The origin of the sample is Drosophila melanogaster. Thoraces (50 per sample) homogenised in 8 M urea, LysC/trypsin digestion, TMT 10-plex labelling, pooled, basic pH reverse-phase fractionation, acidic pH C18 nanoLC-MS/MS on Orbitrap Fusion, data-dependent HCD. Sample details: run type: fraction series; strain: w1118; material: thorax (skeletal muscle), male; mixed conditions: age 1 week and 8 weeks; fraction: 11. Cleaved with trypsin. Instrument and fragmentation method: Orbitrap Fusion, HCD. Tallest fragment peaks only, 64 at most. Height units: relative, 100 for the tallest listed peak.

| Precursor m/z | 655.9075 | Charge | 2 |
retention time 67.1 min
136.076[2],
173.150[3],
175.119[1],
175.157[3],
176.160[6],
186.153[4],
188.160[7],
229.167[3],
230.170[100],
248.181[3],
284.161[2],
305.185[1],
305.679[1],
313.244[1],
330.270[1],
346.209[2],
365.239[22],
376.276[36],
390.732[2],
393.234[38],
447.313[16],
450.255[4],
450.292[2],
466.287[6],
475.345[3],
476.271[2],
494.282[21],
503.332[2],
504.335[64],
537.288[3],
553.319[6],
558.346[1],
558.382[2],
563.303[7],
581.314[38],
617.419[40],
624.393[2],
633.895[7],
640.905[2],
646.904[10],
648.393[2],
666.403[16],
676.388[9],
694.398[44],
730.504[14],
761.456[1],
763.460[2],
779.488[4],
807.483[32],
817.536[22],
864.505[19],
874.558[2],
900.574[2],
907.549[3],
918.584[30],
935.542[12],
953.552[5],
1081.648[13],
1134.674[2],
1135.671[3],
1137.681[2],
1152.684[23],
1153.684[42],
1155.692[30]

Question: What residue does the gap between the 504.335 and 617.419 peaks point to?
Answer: Spacing 113.084 -> leucine or isoleucine (L/I), residue mass 113.084.

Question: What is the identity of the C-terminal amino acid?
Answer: Lysine, written K.

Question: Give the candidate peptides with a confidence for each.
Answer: [TMT6plex]-YTSLLGAK[TMT6plex] - 0.99

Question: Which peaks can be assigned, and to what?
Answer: 376.276 is y1, 447.313 is y2, 504.335 is y3, 617.419 is y4, 730.504 is y5, 817.536 is y6, 918.584 is y7, 393.234 is b1, 494.282 is b2, 581.314 is b3, 694.398 is b4, 807.483 is b5, 864.505 is b6, 935.542 is b7, 900.574 is y7-H2O, 476.271 is b2-H2O, 563.303 is b3-H2O, 676.388 is b4-H2O, 365.239 is a1, 466.287 is a2, 553.319 is a3, 666.403 is a4, 779.488 is a5, 907.549 is a7, 646.904 is precursor-H2O^2, 136.076 is Imm-Y, 230.170 is whole tag

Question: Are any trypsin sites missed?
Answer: No missed sites.

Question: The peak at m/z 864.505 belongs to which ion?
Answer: You are looking at b6 at m/z 864.505, which corresponds to the first 6 residues (YTSLLG), charge 1+.